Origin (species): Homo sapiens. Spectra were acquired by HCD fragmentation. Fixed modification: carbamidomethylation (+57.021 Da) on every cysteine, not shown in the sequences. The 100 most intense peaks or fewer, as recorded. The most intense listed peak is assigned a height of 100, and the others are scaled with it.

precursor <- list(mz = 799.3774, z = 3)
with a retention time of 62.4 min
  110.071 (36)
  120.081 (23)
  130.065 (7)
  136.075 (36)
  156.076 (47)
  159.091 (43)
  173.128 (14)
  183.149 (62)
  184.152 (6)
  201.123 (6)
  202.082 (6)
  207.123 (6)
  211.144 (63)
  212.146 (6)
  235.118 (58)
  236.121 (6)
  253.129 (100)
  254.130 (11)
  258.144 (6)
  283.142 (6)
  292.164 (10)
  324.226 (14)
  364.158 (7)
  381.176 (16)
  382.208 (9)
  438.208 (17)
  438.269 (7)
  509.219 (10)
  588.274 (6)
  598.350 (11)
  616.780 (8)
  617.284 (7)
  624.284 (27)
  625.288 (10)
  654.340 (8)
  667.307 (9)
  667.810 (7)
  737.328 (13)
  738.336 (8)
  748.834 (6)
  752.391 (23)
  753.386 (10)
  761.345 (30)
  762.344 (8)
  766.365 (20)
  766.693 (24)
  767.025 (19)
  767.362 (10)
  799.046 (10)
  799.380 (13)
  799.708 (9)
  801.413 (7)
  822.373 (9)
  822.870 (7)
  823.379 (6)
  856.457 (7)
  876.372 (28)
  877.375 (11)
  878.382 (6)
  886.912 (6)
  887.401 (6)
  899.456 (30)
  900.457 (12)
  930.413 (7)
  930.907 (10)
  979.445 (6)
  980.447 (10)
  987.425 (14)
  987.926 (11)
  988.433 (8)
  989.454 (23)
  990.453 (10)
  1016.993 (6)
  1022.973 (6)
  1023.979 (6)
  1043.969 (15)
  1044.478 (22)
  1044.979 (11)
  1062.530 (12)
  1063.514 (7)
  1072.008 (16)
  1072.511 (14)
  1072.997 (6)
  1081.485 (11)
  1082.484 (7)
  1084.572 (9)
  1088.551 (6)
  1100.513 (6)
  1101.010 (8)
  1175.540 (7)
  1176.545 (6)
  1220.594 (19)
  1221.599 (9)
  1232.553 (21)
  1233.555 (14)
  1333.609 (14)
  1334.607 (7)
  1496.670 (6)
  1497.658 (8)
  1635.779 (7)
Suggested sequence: [+42.0106]-GPLINSEFYTGWLDHWGQPH, 0.90
Modifications: acetylation on the N-terminus
Elemental formula: C113H150N28O31
Calculated mass: 2395.1022 Da
Precursor mass error: +3.4 ppm
Protein: Beta-galactosidase (GLB1, P16278)
Organism: Homo sapiens
Marked peaks:
imm H	110.071
imm F	120.081
imm Y	136.075
y(1)	156.076
imm W	159.091
int PL-CO	183.149
int PL-CO 13C	184.152
int NS	202.082
int PL	211.144
int PL 13C	212.146
y(2)-H2O	235.118
y(2)-H2O 13C	236.121
y(2)	253.129
y(2) 13C	254.130
int GQP	283.142
b(3)-H2O	292.164
int PLI	324.226
y(3)-NH3	364.158
y(6)^2	381.176
y(4)	438.208
int PLIN	438.269
y(9)^2	588.274
y(10)^2	616.780
y(10)^2 13C	617.284
y(5)	624.284
y(5) 13C	625.288
int PLINSE	654.340
y(11)^2	667.307
y(11)^2 13C	667.810
y(12)^2	748.834
y(6)	761.345
y(6) 13C	762.344
y(19)^3	766.365
y(13)^2	822.373
y(13)^2 13C	822.870
y(13)^2 13C2	823.379
y(7)	876.372
y(7) 13C	877.375
y(7) 13C2	878.382
b(15)^2	886.912
y(15)^2	930.413
y(15)^2 13C	930.907
y(16)^2	987.425
y(16)^2 13C	987.926
y(16)^2 13C2	988.433
y(8)	989.454
y(8) 13C	990.453
y(17)^2	1043.969
y(17)^2 13C	1044.478
y(17)^2 13C2	1044.979
b(9)	1063.514
y(18)^2	1100.513
y(18)^2 13C	1101.010
y(9)	1175.540
y(9) 13C	1176.545
y(10)	1232.553
y(10) 13C	1233.555
y(11)	1333.609
y(11) 13C	1334.607
y(12)	1496.670
b(14)	1635.779